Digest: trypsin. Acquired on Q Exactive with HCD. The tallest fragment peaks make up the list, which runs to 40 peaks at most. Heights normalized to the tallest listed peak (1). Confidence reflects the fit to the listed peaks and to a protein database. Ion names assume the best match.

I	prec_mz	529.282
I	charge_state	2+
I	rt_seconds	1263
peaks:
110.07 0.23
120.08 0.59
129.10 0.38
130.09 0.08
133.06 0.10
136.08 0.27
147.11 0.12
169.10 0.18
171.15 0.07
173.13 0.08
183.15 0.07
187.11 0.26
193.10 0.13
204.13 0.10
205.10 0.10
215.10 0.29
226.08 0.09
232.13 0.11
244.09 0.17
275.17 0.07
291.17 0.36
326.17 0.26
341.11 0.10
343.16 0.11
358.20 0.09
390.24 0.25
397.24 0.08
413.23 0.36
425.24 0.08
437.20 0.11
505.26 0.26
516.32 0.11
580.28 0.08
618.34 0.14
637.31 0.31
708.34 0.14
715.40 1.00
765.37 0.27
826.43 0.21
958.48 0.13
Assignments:
y1-H2O: 129.10
y1-NH3: 130.09
y1: 147.11
a2: 187.11
y2: 204.13
b2: 215.10
DQ internal: 244.09
y3: 291.17
PLD internal: 326.17
b3: 343.16
y7++: 358.20
y4: 390.24
y8-H2O++: 413.23
PLDV internal: 425.24
y5: 505.26
y6: 618.34
y7: 715.40
y8-NH3: 826.43
y9: 958.48
Assignment: VDQPLDVSGK
Reliability: 99%
Chemical formula: C45H76N12O17; Monoisotopic mass: 1056.5451 Da; Matched intensity: 59%; Backbone bonds with an ion: 9 of 9; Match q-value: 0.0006; Residues the ladder does not order: none